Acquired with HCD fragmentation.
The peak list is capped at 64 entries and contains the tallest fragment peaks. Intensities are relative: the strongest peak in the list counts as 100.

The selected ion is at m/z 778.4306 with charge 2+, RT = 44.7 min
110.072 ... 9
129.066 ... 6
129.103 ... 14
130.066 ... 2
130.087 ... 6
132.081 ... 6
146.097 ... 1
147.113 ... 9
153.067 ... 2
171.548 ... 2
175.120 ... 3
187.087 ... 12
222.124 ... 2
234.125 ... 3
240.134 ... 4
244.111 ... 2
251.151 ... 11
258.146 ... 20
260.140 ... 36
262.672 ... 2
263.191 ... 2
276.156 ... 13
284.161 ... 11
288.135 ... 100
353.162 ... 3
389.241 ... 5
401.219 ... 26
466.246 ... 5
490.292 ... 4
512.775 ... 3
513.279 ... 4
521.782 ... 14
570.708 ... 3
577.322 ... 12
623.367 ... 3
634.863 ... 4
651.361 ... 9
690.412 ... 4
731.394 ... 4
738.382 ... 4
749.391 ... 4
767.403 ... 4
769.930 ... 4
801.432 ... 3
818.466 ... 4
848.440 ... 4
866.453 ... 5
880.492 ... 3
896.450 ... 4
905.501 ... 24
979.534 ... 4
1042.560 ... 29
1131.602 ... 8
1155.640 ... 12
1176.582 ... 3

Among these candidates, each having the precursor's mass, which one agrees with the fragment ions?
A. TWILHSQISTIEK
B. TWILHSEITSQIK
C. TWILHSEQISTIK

It's A: TWILHSQISTIEK. In terms of matched b and y ions, the counts are 17 for A, 11 for B and 11 for C.

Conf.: near certain
Interpreted peaks:
  147.113 y1
  276.156 y2
  389.241 y3
  490.292 y4
  577.322 y5
  690.412 y6
  818.466 y7
  905.501 y8
  1042.560 y9
  521.782 y9^2
  1155.640 y10
  634.863 y11^2
  288.135 b2
  401.219 b3
  651.361 b5
  866.453 b7
  979.534 b8
  129.103 y1-H2O
  130.087 y1-NH3
  258.146 y2-H2O
  801.432 y7-NH3
  512.775 y9-H2O^2
  848.440 b7-H2O
  260.140 a2
  623.367 a5
  251.151 int LH
  110.072 imm(H)
  513.279 y9-H2O^2 13C